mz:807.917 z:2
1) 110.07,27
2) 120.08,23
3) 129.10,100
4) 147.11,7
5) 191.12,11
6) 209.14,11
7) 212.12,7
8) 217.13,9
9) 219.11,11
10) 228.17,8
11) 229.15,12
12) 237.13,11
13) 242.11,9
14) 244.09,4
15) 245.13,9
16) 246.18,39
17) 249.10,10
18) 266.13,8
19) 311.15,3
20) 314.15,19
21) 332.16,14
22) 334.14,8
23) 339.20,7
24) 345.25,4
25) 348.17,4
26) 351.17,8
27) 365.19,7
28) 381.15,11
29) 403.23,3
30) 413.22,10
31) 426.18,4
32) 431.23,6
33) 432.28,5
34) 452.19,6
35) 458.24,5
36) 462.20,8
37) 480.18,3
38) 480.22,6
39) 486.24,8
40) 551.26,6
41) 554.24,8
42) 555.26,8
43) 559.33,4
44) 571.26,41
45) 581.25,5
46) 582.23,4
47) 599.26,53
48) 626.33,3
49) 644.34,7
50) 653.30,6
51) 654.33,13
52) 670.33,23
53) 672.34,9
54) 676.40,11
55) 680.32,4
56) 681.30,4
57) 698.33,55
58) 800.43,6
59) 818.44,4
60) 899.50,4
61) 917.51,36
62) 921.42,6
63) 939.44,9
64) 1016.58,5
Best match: FADQHVPGSPFSVKV [99%]
Mods: none
Elemental formula: C75H111N19O21
Bond coverage: 9 of 14
Source protein: Filamin-A (FLNA, P21333)
Residues: 2120-2134
Neutral mass: 1613.819 Da
Labelled peaks:
ion	m/z
imm. H	110.07
imm. F	120.08
a2	191.12
int(HV-CO)	209.14
int(PF-CO)	217.13
b2	219.11
y2-H2O	228.17
y2-NH3	229.15
int(HV)	237.13
int(PGS)	242.11
int(DQ)	244.09
int(PF)	245.13
y2	246.18
int(QH)	266.13
int(SPF-H2O)	314.15
int(SPF)	332.16
b3	334.14
y3	345.25
int(QHV)	365.19
int(DQH)	381.15
int(PFSV)	431.23
y4	432.28
int(ADQH)	452.19
b4	462.20
int(DQHV)	480.22
int(PGSPF)	486.24
int(PFSVK)	559.33
a5	571.26
b5-H2O	581.25
b5-NH3	582.23
b5	599.26
a6	670.33
y6	676.40
b6-H2O	680.32
b6-NH3	681.30
b6	698.33
y9-H2O	899.50
y9	917.51
b9-H2O	921.42
b9	939.44
y10	1016.58

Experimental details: The material is from Homo sapiens. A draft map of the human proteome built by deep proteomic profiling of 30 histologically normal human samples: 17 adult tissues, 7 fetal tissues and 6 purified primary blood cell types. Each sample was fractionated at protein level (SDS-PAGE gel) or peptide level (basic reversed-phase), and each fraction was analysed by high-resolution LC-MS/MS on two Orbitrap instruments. Conditions of this sample: clinical group: histologically normal; time: adult; material: B cells; extract: basic reversed-phase peptide fractionation; method: basic reversed-phase fractionation, LTQ Orbitrap Velos; fraction: 02. Tandem mass spectra were obtained by HCD.